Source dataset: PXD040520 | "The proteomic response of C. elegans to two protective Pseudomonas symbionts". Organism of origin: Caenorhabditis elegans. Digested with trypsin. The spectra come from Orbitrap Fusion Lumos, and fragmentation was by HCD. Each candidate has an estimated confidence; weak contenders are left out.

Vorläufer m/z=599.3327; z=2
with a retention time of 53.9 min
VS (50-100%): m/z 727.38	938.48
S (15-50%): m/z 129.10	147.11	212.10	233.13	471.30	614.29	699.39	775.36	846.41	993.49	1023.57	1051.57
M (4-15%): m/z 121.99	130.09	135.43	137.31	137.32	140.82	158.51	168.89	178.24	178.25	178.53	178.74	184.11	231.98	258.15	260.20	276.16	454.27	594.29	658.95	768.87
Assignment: REEQALPNIK
Match confidence: high
Next best: nothing close
Theoretical neutral mass: 1196.6513 Da; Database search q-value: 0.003; Protein match: RNA helicase (ddx-19, Q22308); Position in protein: 830-839; Taxon: Caenorhabditis elegans; Measured neutral mass: 1196.651 Da
Peak assignments: 147.11 is y1; 260.20 is y2; 471.30 is y4; 614.29 is b5; 727.38 is b6; 938.48 is b8; 1051.57 is b9; 129.10 is y1-18; 130.09 is y1-17; 454.27 is y4-17; 1023.57 is y9-18; 699.39 is a6; 184.11 is int(PN-28); 212.10 is int(PN)